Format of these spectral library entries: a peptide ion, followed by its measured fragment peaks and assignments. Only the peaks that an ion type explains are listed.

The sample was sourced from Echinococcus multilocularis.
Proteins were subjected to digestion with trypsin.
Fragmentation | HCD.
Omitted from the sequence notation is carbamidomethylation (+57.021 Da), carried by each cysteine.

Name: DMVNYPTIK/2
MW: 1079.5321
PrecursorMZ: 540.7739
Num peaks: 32
84.082 12 imm(K-NH3)
86.097 17 imm(L/I)
87.056 3 imm(N)
88.040 7 a(1)
104.053 9 imm(M)
129.103 10 y(1)-H2O
130.087 5 y(1)-NH3
136.076 10 imm(Y)
147.113 16 y(1)
171.112 4 int. PT-CO
181.097 8 int. PT-H2O
199.108 8 int. PT
214.118 11 int. VN
219.080 100 a(2)
229.063 3 b(2)-H2O
247.075 45 b(2)
250.118 4 int. NY-CO
260.196 12 y(2)
278.114 6 int. NY
302.672 4 y(5)-NH3++
311.185 3 y(5)++
346.143 3 b(3)
361.245 6 y(3)
362.171 3 int. YPT
377.183 4 int. VNY
440.288 8 y(4)-H2O
458.296 46 y(4)
603.348 3 y(5)-H2O
621.358 15 y(5)
718.374 5 y(6)-NH3
735.402 20 y(6)
834.473 17 y(7)
Confidence in the match: 0.99

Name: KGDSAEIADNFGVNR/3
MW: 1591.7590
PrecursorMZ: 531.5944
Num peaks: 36
112.087 4 imm(R-NH3)
120.081 100 imm(F)
141.066 7 int. SA-H2O
157.134 5 int. IA-CO
158.092 4 y(1)-NH3
159.077 9 int. SA
175.119 37 y(1)
185.129 4 int. IA
187.071 8 int. AD
202.082 5 int. DN-CO
230.077 7 int. DN
272.136 20 y(2)-NH3
289.162 20 y(2)
301.152 5 b(3)
388.229 19 y(3)
428.222 8 y(4)-NH3
441.206 5 b(5)-H2O
445.252 99 y(4)
459.218 14 b(5)
560.267 7 a(6)
570.249 10 b(6)-H2O
588.262 69 b(6)
592.322 35 y(5)
673.347 10 a(7)
683.331 6 b(7)-H2O
689.337 12 y(6)-NH3
701.346 41 b(7)
706.370 20 y(6)
772.383 9 b(8)
804.364 27 y(7)-NH3
821.392 22 y(7)
875.402 19 y(8)-NH3
887.411 19 b(9)
892.426 6 y(8)
984.425 4 b(10)-NH3
1001.454 10 b(10)
Confidence in the match: 0.99

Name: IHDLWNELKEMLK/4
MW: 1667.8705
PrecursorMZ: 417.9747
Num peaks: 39
129.102 61 y(1)-H2O
130.086 31 y(1)-NH3
147.113 34 y(1)
159.092 100 imm(W)
201.124 9 int. DL-CO
216.098 10 int. NE-CO
223.155 5 a(2)
226.082 5 int. NE-H2O
229.118 3 int. DL
233.095 3 int. EM-CO
240.132 2 b(4)++
242.187 4 y(2)-H2O
244.093 10 int. NE
251.150 33 b(2)
253.093 27 int. HD
258.144 2 int. KE
260.198 13 y(2)
261.090 4 int. EM
324.169 2 b(5)-H2O++
324.691 5 y(5)++
333.173 2 b(5)++
338.183 2 a(3)
348.165 13 b(3)-H2O
357.174 3 int. NEL
366.177 73 b(3)
371.227 2 int. ELK
374.172 3 int. EML
381.234 5 y(6)++
391.236 11 y(3)
436.749 13 y(7)-H2O++
451.265 7 a(4)
479.261 18 b(4)
494.264 11 y(8)-NH3++
502.270 11 y(4)-H2O
520.281 17 y(4)
552.257 3 int. HDLW
587.303 2 y(9)-NH3++
648.375 15 y(5)
761.461 10 y(6)
Confidence in the match: 0.99